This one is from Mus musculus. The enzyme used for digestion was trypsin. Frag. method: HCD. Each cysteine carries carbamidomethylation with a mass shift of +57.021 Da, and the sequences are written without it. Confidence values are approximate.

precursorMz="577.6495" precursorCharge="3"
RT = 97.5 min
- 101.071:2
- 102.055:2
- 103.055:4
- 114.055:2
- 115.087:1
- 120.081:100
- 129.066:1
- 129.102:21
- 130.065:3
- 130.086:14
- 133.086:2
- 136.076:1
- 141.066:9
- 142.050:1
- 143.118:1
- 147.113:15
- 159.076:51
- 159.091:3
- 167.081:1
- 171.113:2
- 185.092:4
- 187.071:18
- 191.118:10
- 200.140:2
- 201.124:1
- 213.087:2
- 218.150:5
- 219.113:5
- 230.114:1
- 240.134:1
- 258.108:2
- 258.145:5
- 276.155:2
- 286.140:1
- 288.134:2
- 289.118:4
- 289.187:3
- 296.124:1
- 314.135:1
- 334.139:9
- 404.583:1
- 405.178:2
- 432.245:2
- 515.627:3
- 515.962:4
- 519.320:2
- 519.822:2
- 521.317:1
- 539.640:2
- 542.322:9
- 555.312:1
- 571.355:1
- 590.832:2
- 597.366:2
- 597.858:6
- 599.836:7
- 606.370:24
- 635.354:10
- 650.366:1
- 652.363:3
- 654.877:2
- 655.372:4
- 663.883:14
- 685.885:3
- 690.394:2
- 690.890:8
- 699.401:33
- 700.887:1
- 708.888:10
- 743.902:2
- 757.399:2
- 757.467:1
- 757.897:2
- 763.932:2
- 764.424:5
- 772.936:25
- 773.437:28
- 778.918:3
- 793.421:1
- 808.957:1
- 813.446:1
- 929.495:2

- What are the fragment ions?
  immonium Q 101.07, immonium F 120.08, y1-H2O 129.10, y1-NH3 130.09, int(AV-CO) 143.12, y1 147.11, a2 159.08, int(AV) 171.11, b2 187.07, int(AF-CO) 191.12, y2-H2O 200.14, y2-NH3 201.12, y2 218.15, int(AF) 219.11, int(ADA) 258.11, int(DAV) 286.14, y3 289.19, b3 334.14, b4 405.18, y14+++ 515.63, y14+++ iso1 515.96, y9++ 521.32, y11-NH3++ 597.86, y11++ 606.37, y12-H2O++ 654.88, y12-NH3++ 655.37, y12++ 663.88, y13-H2O++ 690.39, y13-NH3++ 690.89, y13++ 699.40, b14++ 757.40, y7 757.47, b14++ iso1 757.90, y14-H2O++ 763.93, y14-NH3++ 764.42, y14++ 772.94, y14++ iso1 773.44

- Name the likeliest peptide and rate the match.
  {"DAFADAVQRARQIAAK": 0.99}